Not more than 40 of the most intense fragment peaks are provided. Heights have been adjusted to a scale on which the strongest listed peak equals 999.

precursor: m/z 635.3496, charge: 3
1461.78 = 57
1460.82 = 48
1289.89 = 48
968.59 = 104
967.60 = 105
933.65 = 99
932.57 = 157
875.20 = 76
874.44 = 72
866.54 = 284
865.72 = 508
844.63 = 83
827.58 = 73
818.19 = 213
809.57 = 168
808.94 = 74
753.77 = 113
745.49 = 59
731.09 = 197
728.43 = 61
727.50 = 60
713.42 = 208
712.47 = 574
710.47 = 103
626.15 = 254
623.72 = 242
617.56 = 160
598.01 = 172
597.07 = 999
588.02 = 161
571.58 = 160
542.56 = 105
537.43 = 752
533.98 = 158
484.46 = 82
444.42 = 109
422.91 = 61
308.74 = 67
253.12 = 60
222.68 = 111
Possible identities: {"IREVVDGYKVEGDLRR": 0.99}
Mods: none | Monoisotopic mass: 1903.0276 Da | Error: -0.3 ppm | Share of listed intensity explained: 59% | Bond coverage: 9 of 15 | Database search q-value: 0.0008 | Protein match: Small ribosomal subunit protein uS13 (rpsM, A6QJ68) | Location: 56-71 | Taxon: Staphylococcus aureus | Observed mass: 1903.027 Da
Marked peaks: {"222.68": "y3++", "253.12": "b2-NH3", "308.74": "y5++", "422.91": "y7++", "444.42": "y3", "571.58": "b10-H2O++ or b15-H2O+++", "588.02": "y10-H2O++", "597.07": "y10++", "712.47": "b6", "713.42": "b6 isotope", "727.50": "y6-H2O", "728.43": "y6-NH3", "731.09": "b13++", "745.49": "y6", "753.77": "y13++", "808.94": "y14-H2O++", "818.19": "y14++", "827.58": "y7-NH3", "844.63": "y7", "865.72": "b15++", "932.57": "b8", "933.65": "b8 isotope", "1460.82": "b13"}

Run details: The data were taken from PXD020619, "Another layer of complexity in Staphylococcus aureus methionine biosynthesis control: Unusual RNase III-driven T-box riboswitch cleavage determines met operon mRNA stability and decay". Sample species: Staphylococcus aureus subsp. aureus str. Newman. Conditions of this sample: strain: Newman; material: cells; medium: chemically defined medium without methionine; treatment: methionine addition after methionine deprivation; dose: 10 mM methionine. Protein digestion was performed with trypsin. The fragment scans are low resolution (about ±0.5 m/z).